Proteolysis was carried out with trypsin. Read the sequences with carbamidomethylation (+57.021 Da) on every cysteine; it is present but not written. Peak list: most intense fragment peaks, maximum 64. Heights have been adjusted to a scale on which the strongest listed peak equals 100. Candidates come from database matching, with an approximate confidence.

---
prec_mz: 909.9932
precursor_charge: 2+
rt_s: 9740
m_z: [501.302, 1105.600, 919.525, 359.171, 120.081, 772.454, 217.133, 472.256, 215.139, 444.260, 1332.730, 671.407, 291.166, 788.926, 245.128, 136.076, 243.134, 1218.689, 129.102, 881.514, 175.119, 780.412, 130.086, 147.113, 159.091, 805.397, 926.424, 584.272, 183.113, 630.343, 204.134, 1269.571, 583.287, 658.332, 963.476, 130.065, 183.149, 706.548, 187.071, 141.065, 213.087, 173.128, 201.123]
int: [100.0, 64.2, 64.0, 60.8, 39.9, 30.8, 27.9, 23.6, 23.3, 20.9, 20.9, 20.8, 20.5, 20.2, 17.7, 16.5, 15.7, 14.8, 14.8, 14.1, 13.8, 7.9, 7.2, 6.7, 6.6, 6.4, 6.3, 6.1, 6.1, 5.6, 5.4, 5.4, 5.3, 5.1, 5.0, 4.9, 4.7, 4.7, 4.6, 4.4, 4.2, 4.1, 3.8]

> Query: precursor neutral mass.
1817.972 Da, which is the difference m/z − 1.00728 multiplied by 2.

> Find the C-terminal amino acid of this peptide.
Lysine, written K.

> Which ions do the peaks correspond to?
147.113,y1
204.134,y2
291.166,y3
501.302,y5
671.407,y7
772.454,y8
919.525,y9
1105.600,y10
1218.689,y11
1332.730,y12
788.926,y14 2+
243.134,b2
129.102,y1-H2O
130.086,y1-NH3
780.412,y14-NH3 2+
583.287,b5-H2O
584.272,b5-NH3
215.139,a2
173.128,internal LS-CO
183.113,internal LS-H2O
201.123,internal LS
217.133,internal PF-CO
245.128,internal PF
359.171,internal PFN
472.256,internal PFNL
658.332,internal PFNLW
805.397,internal PFNLWF
120.081,imm F
159.091,imm W

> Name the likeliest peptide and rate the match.
* IEPFNLWFTGLPLSGK (confidence 0.99)

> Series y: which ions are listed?
y1, y2, y3, y5, y7, y8, y9, y10, y11, y12 and y14.

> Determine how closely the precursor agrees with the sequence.
theoretical_mz=909.9931; error=+0.1 ppm.

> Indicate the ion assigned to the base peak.
m/z 501.302: y5, the last 5 residues (PLSGK), charge 1+.

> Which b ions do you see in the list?
b2.